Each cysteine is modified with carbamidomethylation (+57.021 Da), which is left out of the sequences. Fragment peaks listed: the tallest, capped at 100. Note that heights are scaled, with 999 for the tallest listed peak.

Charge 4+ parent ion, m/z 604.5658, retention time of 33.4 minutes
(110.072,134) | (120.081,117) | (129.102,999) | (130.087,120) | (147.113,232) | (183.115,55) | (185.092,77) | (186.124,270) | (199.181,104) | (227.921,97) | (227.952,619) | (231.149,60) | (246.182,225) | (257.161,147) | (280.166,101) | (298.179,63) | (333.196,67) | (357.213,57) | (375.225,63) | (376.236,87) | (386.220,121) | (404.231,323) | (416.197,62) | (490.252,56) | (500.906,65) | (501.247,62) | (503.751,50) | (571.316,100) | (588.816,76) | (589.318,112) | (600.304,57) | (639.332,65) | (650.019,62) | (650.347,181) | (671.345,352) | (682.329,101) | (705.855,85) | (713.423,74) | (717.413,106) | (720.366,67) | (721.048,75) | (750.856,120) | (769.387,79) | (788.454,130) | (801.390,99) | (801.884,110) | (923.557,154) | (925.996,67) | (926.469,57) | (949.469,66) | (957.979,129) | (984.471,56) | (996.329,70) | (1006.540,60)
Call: AGKFPSLLTHNENM[Oxidation]AAKVDEVK
Match confidence: firm, 99%
Residues the ladder does not order: A1-K3, S6-L8, N11-N13, M14-A15
Annotated peaks: 147.113 y1; 246.182 y2; 375.225 y3; 490.252 y4; 589.318 y5; 717.413 y6; 788.454 y7; 1006.540 y9; 682.329 y12^2; 750.856 y13^2; 500.906 y13^3; 801.390 y14^2; 957.979 y17^2; 671.345 y18^3; 720.366 y19^3; 257.161 b3; 404.231 b4; 129.102 y1-H2O; 130.087 y1-NH3; 357.213 y3-H2O; 571.316 y5-H2O; 769.387 y14-CH4SO^2; 949.469 y17-NH3^2; 120.081 b3-H2O^2; 386.220 b4-H2O; 639.332 b12-H2O^2; 376.236 a4; 600.304 prec-NH3^4; 185.092 internal PS; 186.124 internal GK; 280.166 internal PSL-H2O; 298.179 internal PSL; 110.072 H immonium; 801.884 y14^2+i

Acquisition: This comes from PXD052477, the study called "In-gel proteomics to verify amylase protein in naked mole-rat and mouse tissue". Organisms in this study: Mus musculus and Heterocephalus glaber. Sample details: extract: in-gel tryptic digest. Digestion was done with trypsin. Recorded with HCD fragmentation (instrument: Orbitrap Exploris 480).